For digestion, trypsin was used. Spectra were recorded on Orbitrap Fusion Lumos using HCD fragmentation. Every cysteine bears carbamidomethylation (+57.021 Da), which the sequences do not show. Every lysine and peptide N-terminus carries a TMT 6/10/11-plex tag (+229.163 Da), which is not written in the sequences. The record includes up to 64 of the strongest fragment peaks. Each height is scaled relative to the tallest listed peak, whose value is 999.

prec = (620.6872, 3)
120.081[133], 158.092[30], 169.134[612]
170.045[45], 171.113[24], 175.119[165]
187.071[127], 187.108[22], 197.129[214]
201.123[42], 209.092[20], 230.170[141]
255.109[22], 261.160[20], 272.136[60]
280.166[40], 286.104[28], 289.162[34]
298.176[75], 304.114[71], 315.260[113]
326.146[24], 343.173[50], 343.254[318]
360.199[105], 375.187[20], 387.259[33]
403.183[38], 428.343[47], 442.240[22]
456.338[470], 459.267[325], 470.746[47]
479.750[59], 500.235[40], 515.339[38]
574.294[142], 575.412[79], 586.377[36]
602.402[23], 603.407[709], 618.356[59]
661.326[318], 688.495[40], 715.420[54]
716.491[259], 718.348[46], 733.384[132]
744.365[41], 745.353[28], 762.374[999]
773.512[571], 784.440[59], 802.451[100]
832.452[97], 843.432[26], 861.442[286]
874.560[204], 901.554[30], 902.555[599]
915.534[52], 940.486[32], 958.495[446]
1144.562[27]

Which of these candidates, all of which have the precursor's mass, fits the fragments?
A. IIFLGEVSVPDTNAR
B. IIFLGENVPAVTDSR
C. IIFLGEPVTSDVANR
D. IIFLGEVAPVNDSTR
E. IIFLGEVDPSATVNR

Pick C, IIFLGEPVTSDVANR. Matched b and y fragment ions: 11 for A, 11 for B, 17 for C, 10 for D and 11 for E.

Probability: 99%
Fragment ions:
120.081 imm(F)
158.092 y1-NH3
169.134 int. PV-CO
171.113 int. LG
175.119 y1
187.071 int. GE
197.129 int. PV
201.123 int. VT
230.170 tag ion
261.160 int. IF
272.136 y2-NH3
280.166 int. PVT-H2O
286.104 int. TSD-H2O
289.162 y2
298.176 int. PVT
304.114 int. TSD
315.260 a1
343.173 y3-NH3
343.254 b1
360.199 y3
403.183 int. VTSD
428.343 a2
442.240 y4-NH3
456.338 b2
459.267 y4
470.746 y9-H2O++
479.750 y9++
500.235 int. PVTSD
574.294 y5
575.412 a3
603.407 b3
661.326 y6
688.495 a4
716.491 b4
744.365 y7-H2O
745.353 y7-NH3
762.374 y7
773.512 b5
843.432 y8-H2O
861.442 y8
874.560 a6
902.555 b6
940.486 y9-H2O
958.495 y9
1144.562 y11